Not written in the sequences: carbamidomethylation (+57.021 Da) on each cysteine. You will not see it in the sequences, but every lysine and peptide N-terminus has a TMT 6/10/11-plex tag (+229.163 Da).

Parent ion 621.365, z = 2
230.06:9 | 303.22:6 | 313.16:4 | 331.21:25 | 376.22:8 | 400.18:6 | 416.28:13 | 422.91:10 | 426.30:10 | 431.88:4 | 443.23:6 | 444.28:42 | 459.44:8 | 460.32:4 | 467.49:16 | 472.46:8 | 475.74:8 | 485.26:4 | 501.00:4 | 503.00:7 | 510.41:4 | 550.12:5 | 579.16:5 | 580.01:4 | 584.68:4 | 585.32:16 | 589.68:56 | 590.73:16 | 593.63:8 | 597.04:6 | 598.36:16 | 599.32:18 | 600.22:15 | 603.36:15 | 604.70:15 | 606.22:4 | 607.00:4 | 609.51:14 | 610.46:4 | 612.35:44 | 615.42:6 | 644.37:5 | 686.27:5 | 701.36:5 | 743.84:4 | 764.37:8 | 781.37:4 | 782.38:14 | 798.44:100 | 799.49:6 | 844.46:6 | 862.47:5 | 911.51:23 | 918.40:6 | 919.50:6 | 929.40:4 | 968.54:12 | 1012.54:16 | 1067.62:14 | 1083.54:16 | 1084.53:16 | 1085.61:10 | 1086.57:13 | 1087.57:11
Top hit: TLPGPSWVR
Estimated confidence: very strong, 99%
Also possible: none found
PTMs: only the fixed ones | Chemical formula: C55[13C]4H93N14[15N]O14 | Theoretical neutral mass: 1240.7131 Da | Measured neutral mass: 1240.715 Da | Stretches of unproven order: P5-S6
Ion assignments:
644.37 y5
701.36 y6
798.44 y7
911.51 y8
331.21 b1
444.28 b2
598.36 b4
782.38 b6
968.54 b7
1067.62 b8
443.23 y3-NH3
781.37 y7-NH3
426.30 b2-H2O
764.37 b6-H2O
303.22 a1
416.28 a2
612.35 parent-H2O^2+
799.49 y7 iso1

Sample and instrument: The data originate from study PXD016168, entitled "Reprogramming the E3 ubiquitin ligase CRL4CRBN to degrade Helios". organism=Homo sapiens. Recorded for this sample: run type: fraction series; strain: Jurkat; material: cells; health: T-cell acute lymphoblastic leukemia cell line; time: 4 hours; tmt channels: vehicle (DMSO) x3, ALV1 1 µM, ALV2 1 µM; fraction: 3. The protease here was trypsin. The measurements used Orbitrap Fusion Lumos as the mass spectrometer and CID for fragmentation. Fragment tolerance: 0.5 m/z.